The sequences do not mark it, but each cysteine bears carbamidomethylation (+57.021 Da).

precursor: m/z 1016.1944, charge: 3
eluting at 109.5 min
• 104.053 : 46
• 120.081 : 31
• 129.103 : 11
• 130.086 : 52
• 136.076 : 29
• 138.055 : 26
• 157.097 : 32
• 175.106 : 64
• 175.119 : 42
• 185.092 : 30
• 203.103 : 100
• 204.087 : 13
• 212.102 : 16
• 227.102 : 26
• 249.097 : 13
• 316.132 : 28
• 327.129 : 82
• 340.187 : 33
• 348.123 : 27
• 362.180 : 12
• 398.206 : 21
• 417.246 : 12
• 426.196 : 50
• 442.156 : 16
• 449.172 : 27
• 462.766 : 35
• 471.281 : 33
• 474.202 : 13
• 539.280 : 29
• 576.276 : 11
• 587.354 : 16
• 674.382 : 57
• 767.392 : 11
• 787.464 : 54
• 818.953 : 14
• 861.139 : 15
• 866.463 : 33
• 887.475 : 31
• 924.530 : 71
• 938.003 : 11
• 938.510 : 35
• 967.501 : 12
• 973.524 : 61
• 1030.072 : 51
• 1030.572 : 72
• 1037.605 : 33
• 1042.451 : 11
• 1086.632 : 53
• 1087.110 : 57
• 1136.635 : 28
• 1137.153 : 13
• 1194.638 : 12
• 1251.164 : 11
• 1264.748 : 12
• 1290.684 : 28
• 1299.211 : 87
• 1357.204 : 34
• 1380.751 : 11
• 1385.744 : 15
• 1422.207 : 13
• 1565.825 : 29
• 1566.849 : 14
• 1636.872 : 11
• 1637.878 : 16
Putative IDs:
  TTMDPNDVILATHASVDNLLHLSGLLER at M+1	90%
Backbone bonds with an ion: 15 of 27
Protein match: Beta-1,4-glucuronyltransferase 1 (B4GAT1, O43505)
Location: 88-115
Taxon: Homo sapiens
Precursor neutral mass: 3045.561 Da (M+1 peak)
Order not fixed by the main ion series: M3-D4, P5-I9, A14-D17, N18-L19, G24-L25, L26-E27
Peak annotations:
- 175.119: y1
- 417.246: y3
- 587.354: y5
- 674.382: y6
- 787.464: y7
- 924.530: y8
- 462.766: y8++
- 1037.605: y9
- 1264.748: y11
- 1636.872: y15
- 818.953: y15++
- 887.475: y16++
- 938.003: y17++
- 973.524: y18++
- 1030.072: y19++
- 1299.211: y24++
- 203.103: b2
- 449.172: b4
- 1290.684: y24-NH3++
- 185.092: b2-H2O
- 316.132: b3-H2O
- 175.106: a2
- 212.102: int. PN
- 327.129: int. DPN
- 348.123: int. TMD
- 426.196: int. PNDV
- 442.156: int. DPND
- 539.280: int. PNDVI
- 104.053: immonium M
- 938.510: y17++ isotope
- 1030.572: y19++ isotope
- 1637.878: y15 isotope

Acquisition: The sample analysed here came from Homo sapiens. The sample: material: cerebrospinal fluid; method: label-free nanoLC-MS/MS, Q Exactive DDA Top12. MS2 fragmentation method: HCD.